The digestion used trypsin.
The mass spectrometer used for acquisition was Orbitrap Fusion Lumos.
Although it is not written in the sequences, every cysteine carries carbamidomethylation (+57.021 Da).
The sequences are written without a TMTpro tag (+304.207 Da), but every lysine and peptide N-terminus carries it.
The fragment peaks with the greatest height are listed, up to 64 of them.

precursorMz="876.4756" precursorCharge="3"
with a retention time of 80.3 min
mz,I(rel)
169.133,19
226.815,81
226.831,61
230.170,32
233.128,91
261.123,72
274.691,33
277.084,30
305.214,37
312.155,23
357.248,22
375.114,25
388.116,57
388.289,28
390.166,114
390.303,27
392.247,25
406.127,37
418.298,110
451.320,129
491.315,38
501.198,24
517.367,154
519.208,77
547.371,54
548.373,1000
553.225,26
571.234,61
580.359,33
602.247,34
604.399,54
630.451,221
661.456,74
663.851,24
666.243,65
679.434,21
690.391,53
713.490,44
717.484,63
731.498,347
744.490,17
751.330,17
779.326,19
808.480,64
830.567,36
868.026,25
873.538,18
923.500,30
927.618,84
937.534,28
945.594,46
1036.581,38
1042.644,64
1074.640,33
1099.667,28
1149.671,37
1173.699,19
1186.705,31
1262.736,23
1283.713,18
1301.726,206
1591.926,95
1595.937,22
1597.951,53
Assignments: {"451.320": "y1 +K", "548.373": "y2 +P", "274.691": "y2^2", "661.456": "y3 +I", "937.534": "y5 +EM[Oxidation]", "663.851": "y8^2 +PYE", "418.298": "b1 +L", "517.367": "b2 +V", "630.451": "b3 +I", "731.498": "b4 +T", "927.618": "b6 +PV", "1042.644": "b7 +D", "1099.667": "b8 +G", "1186.705": "b9 +S", "1301.726": "b10 +D", "744.490": "y4-CH4SO", "873.538": "y5-CH4SO", "713.490": "b4-H2O", "1283.713": "b10-H2O", "390.303": "a1", "233.128": "internal-PY-CO", "261.123": "internal-PY", "277.084": "internal-EM[Oxidation]", "312.155": "internal-PVD", "375.114": "internal-DGSD", "388.116": "internal-EEM[Oxidation]-H2O", "390.166": "internal-PYE", "406.127": "internal-EEM[Oxidation]", "519.208": "internal-PYEE", "571.234": "internal-PVDGSD", "666.243": "internal-PYEEM[Oxidation]", "779.326": "internal-PYEEM[Oxidation]I", "305.214": "cleaved tag"}
Matches:
- LVITPVDGSDPYEEM[Oxidation]IPK (confident)
Formula: C106[13C]14H193N21[15N]4O37S
Calculated monoisotopic mass: 2626.4061 Da
Cleavages seen: 13 of 17
Order taken from the database: P5-V6, P11-E13, E14-M15